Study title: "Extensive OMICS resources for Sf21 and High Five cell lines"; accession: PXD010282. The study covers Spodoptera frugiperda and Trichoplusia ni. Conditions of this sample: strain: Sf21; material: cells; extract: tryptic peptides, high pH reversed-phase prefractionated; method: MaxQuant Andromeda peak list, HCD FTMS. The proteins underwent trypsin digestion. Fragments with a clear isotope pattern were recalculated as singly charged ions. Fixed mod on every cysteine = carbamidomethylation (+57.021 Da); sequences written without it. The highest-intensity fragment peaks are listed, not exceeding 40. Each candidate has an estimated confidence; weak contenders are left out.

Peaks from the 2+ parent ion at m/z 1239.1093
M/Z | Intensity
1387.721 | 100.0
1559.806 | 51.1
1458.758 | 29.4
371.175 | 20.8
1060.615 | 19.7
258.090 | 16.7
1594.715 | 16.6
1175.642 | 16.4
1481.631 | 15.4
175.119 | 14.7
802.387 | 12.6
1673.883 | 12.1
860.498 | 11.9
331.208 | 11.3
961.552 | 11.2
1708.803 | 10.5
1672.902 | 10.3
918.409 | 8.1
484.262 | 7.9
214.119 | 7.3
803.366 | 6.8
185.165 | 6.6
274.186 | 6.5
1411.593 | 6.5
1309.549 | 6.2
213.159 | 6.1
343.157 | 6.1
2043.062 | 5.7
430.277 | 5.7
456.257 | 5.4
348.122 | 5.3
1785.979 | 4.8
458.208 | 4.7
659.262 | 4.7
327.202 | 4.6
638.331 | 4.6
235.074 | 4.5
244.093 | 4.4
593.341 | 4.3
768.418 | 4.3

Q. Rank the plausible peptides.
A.
#1 AEM(ox)SPCLLTAPDDVTGPLYVGVR (confidence 0.99)

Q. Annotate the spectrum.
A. 175.119 (y1); 235.074 (int. M(ox)S); 258.090 (int. PC); 274.186 (y2); 331.208 (y3); 348.122 (b3); 371.175 (int. PCL); 430.277 (y4); 458.208 (int. SPCL); 484.262 (int. PCLL); 593.341 (y5); 860.498 (y8); 918.409 (b8); 961.552 (y9); 1060.615 (y10); 1175.642 (y11); 1387.721 (y13); 1458.758 (y14); 1559.806 (y15); 1672.902 (y16); 1785.979 (y17); 2043.062 (y19)

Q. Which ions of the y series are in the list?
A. y1, y2, y3, y4, y5, y8, y9, y10, y11, y13, y14, y15, y16, y17 and y19.

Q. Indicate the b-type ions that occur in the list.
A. b3 and b8.

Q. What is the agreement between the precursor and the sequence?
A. From the calculated m/z, 1239.1062, an error of +2.5 ppm follows.